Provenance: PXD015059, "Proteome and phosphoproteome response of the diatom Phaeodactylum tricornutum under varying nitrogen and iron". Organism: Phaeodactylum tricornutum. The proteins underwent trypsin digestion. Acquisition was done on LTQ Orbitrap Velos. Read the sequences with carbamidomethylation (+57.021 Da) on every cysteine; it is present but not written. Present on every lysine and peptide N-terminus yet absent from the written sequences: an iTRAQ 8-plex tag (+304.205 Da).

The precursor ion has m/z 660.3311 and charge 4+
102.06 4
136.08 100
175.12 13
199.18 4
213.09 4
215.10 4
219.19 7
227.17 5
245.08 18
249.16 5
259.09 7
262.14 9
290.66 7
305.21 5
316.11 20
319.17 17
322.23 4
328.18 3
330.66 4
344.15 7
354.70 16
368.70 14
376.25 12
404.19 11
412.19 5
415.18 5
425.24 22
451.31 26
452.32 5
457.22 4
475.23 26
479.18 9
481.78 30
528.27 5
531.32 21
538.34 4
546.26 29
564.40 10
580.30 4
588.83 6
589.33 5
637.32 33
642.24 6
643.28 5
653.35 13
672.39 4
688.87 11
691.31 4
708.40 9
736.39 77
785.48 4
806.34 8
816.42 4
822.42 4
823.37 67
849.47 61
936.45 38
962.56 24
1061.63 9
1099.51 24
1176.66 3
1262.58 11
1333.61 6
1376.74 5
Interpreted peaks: 175.12 (y1 +R), 404.19 (y3 +ND), 475.23 (y4 +A), 546.26 (y5 +A), 330.66 (y6²⁺ +N), 823.37 (y7 +Y), 412.19 (y7²⁺), 936.45 (y8 +L), 1099.51 (y9 +Y), 1262.58 (y10 +Y), 1333.61 (y11 +A), 376.25 (b1 +A), 580.30 (b3 +M(ox)G), 637.32 (b4 +G), 736.39 (b5 +V), 849.47 (b6 +L), 962.56 (b7 +L), 1061.63 (b8 +V), 1176.66 (b9 +D), 1376.74 (b11 +EA), 643.28 (y6-NH3), 806.34 (y7-NH3), 672.39 (b5-CH4SO), 785.48 (b6-CH4SO), 708.40 (a5), 199.18 (internal LL-CO), 215.10 (internal VD), 227.17 (internal LL), 245.08 (internal DE), 316.11 (internal DEA), 328.18 (internal LVD), 344.15 (internal VDE), 415.18 (internal VDEA), 479.18 (internal DEAY), 102.06 (imm. E), 136.08 (imm. Y), 305.21 (whole tag)
Candidate sequences:
#1 AM(ox)GGVLLVDEAYYLYNAANDR (prob. 99%)
Theoretical neutral mass: 2637.3052 Da; Precursor error: -3.7 ppm; Bond coverage: 18 of 20; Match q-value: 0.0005; From protein: AAA+ ATPase domain-containing protein (PHATRDRAFT_42728, B7FPB9); Neutral mass: 2637.295 Da